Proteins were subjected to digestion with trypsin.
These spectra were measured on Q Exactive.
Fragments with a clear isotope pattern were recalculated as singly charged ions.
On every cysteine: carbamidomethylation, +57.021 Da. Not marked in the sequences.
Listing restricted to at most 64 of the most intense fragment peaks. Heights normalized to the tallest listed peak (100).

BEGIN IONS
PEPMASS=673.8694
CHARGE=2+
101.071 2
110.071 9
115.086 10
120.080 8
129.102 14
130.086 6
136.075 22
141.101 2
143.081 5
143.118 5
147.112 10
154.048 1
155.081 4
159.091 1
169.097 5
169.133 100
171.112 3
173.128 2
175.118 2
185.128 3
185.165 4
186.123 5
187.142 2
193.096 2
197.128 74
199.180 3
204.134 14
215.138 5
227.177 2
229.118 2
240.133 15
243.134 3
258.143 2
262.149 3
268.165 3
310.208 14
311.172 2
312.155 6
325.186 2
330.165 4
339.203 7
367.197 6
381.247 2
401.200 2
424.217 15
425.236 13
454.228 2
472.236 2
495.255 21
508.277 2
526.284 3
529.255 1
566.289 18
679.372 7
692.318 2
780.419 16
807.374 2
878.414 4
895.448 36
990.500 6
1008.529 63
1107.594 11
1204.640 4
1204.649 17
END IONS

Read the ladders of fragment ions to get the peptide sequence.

The precursor, m/z 673.8694 with charge state 2+, has neutral mass 1345.724 Da.

y fragments, read from the C-terminus, starting with one water and one proton (19.018):
y1 147.112: +128.094 = K
y2 204.134: +57.022 = G
y3 367.197: +163.063 = Y
y4 424.217: +57.020 = G
y5 495.255: +71.038 = A
y6 566.289: +71.034 = A
y7 679.372: +113.083 = L/I
y8 780.419: +101.047 = T
y9 895.448: +115.029 = D
y10 1008.529: +113.081 = L/I
y11 1107.594: +99.065 = V
y12 1204.649: +97.055 = P
How far from the last y ion to MH+? 142.08 = maybe A + A

b series (read from the N-terminus; start 1.007, a proton):
b2 143.081: +142.074 = maybe A + A
b3 240.133: +97.052 = P
b4 339.203: +99.070 = V

These steps get as far as <142.074>PVLDTLAAGYGK, leaving the gaps open. Read L as L or I.

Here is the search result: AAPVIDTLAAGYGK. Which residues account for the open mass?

AA weighs 142.074, for the gap of 142.074.
The peptide's calculated mass is 1345.724 Da.

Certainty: firm
Assigned peaks:
169.133 → int(PV-CO)
197.128 → int(PV)
1008.529 → y10
895.448 → y9
136.075 → immonium Y
495.255 → y5
566.289 → y6
1204.649 → y12
780.419 → y8
424.217 → y4
240.133 → b3
204.134 → y2
310.208 → int(PVI)
129.102 → y1-H2O
425.236 → int(PVID)
1107.594 → y11
147.112 → y1
115.086 → a2
339.203 → b4
679.372 → y7
130.086 → y1-NH3
367.197 → y3
312.155 → int(IDT-H2O)
143.081 → b2
215.138 → int(TL)
186.123 → y2-H2O
169.097 → int(AP)
330.165 → int(IDT)
878.414 → y9-NH3
185.128 → int(LA)
268.165 → int(APV)
526.284 → int(PVIDT)
141.101 → int(AP-CO)
229.118 → int(ID)
401.200 → int(DTLA)
381.247 → int(APVI)
187.142 → int(TL-CO)